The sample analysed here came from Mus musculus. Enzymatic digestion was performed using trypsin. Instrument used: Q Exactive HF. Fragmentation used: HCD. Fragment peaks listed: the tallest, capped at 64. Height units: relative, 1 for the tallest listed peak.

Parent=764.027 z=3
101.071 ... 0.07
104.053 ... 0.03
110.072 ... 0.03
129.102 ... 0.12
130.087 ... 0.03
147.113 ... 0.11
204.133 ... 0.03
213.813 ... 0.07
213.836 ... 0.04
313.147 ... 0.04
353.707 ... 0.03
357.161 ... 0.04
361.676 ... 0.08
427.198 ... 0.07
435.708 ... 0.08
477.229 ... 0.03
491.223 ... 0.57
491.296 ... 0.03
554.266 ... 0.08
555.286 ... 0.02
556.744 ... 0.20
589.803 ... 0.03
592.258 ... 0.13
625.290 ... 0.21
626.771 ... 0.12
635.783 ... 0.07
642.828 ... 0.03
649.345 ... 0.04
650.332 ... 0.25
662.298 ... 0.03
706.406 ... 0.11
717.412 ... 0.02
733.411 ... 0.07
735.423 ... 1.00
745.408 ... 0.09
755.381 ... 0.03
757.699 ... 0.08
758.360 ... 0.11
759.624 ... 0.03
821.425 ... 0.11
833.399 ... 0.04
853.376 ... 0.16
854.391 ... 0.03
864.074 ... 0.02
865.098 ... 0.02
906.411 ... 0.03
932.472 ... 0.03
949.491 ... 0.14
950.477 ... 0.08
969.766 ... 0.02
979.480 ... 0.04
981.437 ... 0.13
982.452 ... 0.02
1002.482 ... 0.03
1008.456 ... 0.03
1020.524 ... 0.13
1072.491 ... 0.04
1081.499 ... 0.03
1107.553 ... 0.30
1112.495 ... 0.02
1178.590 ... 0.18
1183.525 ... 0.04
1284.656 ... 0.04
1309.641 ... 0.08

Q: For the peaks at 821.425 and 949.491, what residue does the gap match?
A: The spacing comes out at 128.066. That corresponds to glutamine (Q), residue mass 128.059.

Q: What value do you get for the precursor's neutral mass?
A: The m/z less the proton mass (1.00728), all multiplied by 3, is 2289.059 Da.

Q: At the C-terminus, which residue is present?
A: Lysine (K).

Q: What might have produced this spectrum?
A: MRHEAPMQMASAQDARFGQK - confident, 99%

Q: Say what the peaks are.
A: {"imm. Q": 101.071, "imm. M": 104.053, "imm. H": 110.072, "y1-H2O": 129.102, "y1-NH3": 130.087, "y1": 147.113, "b5++": 313.147, "y6++": 353.707, "internal-PMQ": 357.161, "b6++": 361.676, "b7++": 427.198, "b8++": 491.223, "b9++": 556.744, "y11++": 589.803, "b10++": 592.258, "b5": 625.290, "b11-H2O++": 626.771, "b11++": 635.783, "b12-H2O++": 662.298, "y6": 706.406, "p-NH3+++": 758.360, "y7": 821.425, "y15++": 833.399, "b7": 853.376, "b16++": 906.411, "y8-NH3": 932.472, "y8": 949.491, "b8": 981.437, "b18++": 1008.456, "y9": 1020.524, "b19++": 1072.491, "y10": 1107.553, "b9": 1112.495, "y11": 1178.590, "b10": 1183.525, "y12": 1309.641}